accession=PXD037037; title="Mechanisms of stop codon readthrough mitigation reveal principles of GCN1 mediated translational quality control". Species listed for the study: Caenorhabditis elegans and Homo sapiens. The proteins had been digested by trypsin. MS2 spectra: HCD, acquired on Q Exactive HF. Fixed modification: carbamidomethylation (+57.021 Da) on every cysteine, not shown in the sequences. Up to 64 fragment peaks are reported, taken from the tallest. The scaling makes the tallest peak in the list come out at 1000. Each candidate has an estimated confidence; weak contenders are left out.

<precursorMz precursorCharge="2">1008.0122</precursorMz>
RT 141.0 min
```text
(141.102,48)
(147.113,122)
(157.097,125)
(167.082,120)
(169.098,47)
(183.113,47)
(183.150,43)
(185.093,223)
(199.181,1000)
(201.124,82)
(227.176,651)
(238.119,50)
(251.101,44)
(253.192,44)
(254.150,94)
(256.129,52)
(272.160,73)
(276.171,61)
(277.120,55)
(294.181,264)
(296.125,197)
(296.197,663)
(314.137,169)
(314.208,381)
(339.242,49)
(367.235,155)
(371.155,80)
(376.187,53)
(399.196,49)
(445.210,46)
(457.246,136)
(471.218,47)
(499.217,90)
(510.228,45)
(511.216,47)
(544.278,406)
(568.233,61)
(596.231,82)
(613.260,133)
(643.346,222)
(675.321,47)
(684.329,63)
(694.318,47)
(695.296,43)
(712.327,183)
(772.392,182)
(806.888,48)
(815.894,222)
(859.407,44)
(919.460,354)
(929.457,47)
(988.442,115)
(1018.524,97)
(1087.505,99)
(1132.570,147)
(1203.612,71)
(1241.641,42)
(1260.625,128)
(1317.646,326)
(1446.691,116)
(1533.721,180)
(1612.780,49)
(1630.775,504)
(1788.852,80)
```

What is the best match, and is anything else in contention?
  IISAPSEGGANVFEVSYFK	99%

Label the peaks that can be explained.
147.113  y_1
294.181  y_2
457.246  y_3
544.278  y_4
643.346  y_5
772.392  y_6
919.460  y_7
1018.524  y_8
1132.570  y_9
1203.612  y_10
1260.625  y_11
1317.646  y_12
1446.691  y_13
1533.721  y_14
1630.775  y_15
815.894  y_15++
1788.852  y_17
227.176  b_2
314.208  b_3
276.171  y_2-H2O
1612.780  y_15-H2O
806.888  y_15-H2O++
296.197  b_3-H2O
367.235  b_4-H2O
199.181  a_2
141.102  internal AP-CO
157.097  internal PS-CO
167.082  internal PS-H2O
169.098  internal AP
183.113  internal IS-H2O
185.093  internal PS
201.124  internal IS
238.119  internal SAP-H2O
251.101  internal SY
254.150  internal ISA-H2O
256.129  internal SAP
272.160  internal ISA
277.120  internal FE
296.125  internal PSE-H2O
314.137  internal PSE
371.155  internal PSEG
376.187  internal VFE
499.217  internal PSEGGA

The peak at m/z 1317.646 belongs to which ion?
m/z 1317.646 is y_12: the last 12 residues (GGANVFEVSYFK), charge 1+.

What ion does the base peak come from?
The peak at m/z 199.181 comes from a_2, that is, the first 2 residues (II), charge 1+, minus CO.